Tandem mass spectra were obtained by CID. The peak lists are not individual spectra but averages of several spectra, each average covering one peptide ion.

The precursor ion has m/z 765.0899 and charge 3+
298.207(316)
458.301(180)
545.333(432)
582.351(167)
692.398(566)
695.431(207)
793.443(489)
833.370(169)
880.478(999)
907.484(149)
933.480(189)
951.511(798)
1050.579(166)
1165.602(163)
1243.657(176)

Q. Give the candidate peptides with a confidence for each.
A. ALLIGGGIANFTDVASTFSGIIR
Confidence in the match: very strong, 99%

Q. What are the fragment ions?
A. 298.21 b3, 458.30 y4, 545.33 y5, 582.35 b7, 692.40 y6, 695.43 b8, 793.44 y7, 880.48 y8, 951.51 y9, 1050.58 y10, 1165.60 y11, 1243.66 b13

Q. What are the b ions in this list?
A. b3, b7, b8 and b13.